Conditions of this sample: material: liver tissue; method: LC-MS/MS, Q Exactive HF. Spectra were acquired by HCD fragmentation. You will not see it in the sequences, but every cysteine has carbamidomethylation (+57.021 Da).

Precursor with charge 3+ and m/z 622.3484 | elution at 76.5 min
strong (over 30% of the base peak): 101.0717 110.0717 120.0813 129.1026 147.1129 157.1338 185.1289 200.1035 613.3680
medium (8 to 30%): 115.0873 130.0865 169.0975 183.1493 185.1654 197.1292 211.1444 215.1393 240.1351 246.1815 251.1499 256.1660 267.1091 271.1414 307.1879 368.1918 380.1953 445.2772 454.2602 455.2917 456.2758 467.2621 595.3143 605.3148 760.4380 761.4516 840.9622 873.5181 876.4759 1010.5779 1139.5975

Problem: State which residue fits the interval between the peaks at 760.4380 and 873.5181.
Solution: That is a gap of 113.0801, so it matches leucine or isoleucine (L/I) (residue mass 113.0841).

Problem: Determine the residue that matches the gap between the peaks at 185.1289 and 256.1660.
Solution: Between the peaks lies a gap of 71.0371, matching alanine (A), for which the residue mass is 71.0371.

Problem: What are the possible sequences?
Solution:
1. IAAQVDKEHLFPAAQVK [near certain]

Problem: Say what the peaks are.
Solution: 120.0813 = immonium F | 613.3680 = y6 | 185.1289 = b2 | 157.1338 = a2 | 129.1026 = y1-H2O | 200.1035 = AQ internal | 110.0717 = immonium H | 101.0717 = immonium Q | 147.1129 = y1 | 760.4380 = y7 | 368.1918 = PAAQ internal | 130.0865 = y1-NH3 | 271.1414 = AAQ internal | 246.1815 = y2 | 467.2621 = PAAQV internal | 251.1499 = HL internal | 240.1351 = PAA internal | 169.0975 = PA internal | 840.9622 = y15^2 | 1010.5779 = y9 | 256.1660 = b3 | 307.1879 = y6^2 | 873.5181 = y8 | 445.2772 = y4 | 380.1953 = EHL internal | 876.4759 = y16^2 | 267.1091 = EH internal